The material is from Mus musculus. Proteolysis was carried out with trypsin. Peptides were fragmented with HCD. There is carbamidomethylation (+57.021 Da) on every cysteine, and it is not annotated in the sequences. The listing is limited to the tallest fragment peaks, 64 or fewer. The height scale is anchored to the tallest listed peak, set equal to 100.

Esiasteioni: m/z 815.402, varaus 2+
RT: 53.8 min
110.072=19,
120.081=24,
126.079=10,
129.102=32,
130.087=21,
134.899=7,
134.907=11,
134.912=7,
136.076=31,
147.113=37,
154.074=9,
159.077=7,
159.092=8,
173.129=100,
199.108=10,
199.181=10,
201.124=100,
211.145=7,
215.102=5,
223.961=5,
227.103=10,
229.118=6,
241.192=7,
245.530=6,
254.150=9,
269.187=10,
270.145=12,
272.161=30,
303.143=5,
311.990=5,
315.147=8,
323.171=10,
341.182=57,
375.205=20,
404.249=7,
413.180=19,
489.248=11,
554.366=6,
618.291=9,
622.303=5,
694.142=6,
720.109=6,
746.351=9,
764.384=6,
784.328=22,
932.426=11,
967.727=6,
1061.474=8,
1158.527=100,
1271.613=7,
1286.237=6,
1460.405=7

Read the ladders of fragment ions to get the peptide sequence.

The neutral mass of the precursor (m/z 815.402, 2+) is 1628.789 Da.

y series read C-terminus first; origin at water plus a proton (19.018):
y1 147.113: +128.095 = K
y3 375.205: +228.092 = possibly D + L/I, or E + V, or M + P, or N + N
y4 489.248: +114.043 = N
y5 618.291: +129.043 = E
y6 746.351: +128.060 = Q
y7 932.426: +186.075 = W
y8 1061.474: +129.048 = E
y9 1158.527: +97.053 = P
y10 1271.613: +113.086 = L/I
Final y -> MH+: 358.18 = an open gap

For the b series, read from the N-terminus and start from a proton (1.007):
b2 201.124: +200.117 = possibly L/I + S, or T + V
b3 272.161: +71.037 = A

b 272.161 plus y 1271.613 differs from the neutral mass plus two protons by 87.03 = S

So far the sequence reads <200.117>ASLPEWQEN<228.092>K, with masses in place of the unread parts. Leu and Ile weigh the same, so both are written L.

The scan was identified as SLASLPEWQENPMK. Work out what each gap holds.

SL weighs 200.116, for the gap of 200.117.
PM weighs 228.093, for the gap of 228.092.
Its calculated mass is 1628.787 Da, and the precursor gives 1628.789.

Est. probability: 0.99
What each peak is:
b2	201.124
y9	1158.527
a2	173.129
b4-18	341.182
y1	147.113
y1-18	129.102
b3	272.161
int(PEWQEN)	784.328
y1-17	130.087
y3	375.205
int(PEW)	413.180
y4	489.248
y7	932.426
int(PE)	227.103
int(PE-28)	199.108
b3-18	254.150
y6	746.351
y5	618.291
y8	1061.474
Imm-W	159.092
int(WQ)	315.147
int(AS)	159.077
y10	1271.613
int(LP)	211.145